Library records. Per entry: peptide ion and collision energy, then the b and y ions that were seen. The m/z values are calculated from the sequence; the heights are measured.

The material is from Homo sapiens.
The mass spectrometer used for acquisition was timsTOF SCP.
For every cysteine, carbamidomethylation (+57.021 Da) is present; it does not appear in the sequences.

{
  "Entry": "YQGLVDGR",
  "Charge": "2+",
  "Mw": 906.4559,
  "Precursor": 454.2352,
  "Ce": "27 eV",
  "mass": [616.341, 446.236, 232.140, 349.151, 559.320, 744.400, 347.167],
  "h": [100, 39, 35, 27, 23, 17, 15],
  "ion": ["y6", "y4", "y2", "b3", "y5", "y7", "y3"]
}

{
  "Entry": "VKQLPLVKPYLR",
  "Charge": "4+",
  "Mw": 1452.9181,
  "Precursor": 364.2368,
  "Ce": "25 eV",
  "mass": [451.266, 548.319, 493.313, 356.229, 676.414, 469.313, 775.482],
  "h": [100, 100, 93, 81, 73, 63, 56],
  "ion": ["y3", "y4", "y8^2", "b3", "y5", "b4", "y6"]
}

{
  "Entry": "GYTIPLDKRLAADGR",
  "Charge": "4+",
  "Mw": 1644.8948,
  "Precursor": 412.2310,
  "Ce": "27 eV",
  "mass": [443.764, 713.412, 557.820, 606.346, 501.278, 232.140, 602.326, 489.242, 418.204],
  "h": [100, 86, 84, 61, 60, 48, 45, 38, 29],
  "ion": ["y8^2", "y13^2", "y10^2", "y11^2", "y9^2", "y2", "y6", "y5", "y4"]
}

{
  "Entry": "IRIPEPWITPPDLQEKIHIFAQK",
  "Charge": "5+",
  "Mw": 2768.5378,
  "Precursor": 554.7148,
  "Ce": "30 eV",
  "mass": [609.372, 305.190, 783.936, 346.208, 706.425, 708.388, 743.420, 383.277, 353.716, 270.192, 677.896, 553.821, 602.348, 606.361, 493.277, 428.756, 1005.588, 832.462, 892.504],
  "h": [100, 57, 49, 49, 46, 43, 42, 41, 41, 39, 38, 32, 31, 27, 26, 26, 22, 12, 5],
  "ion": ["b5", "b5^2", "y13^2", "y3", "b6", "b12^2", "y6", "b3", "b6^2", "b2", "y11^2", "b9^2", "b10^2", "y5", "y4", "y7^2", "b8", "y14^2", "b7"]
}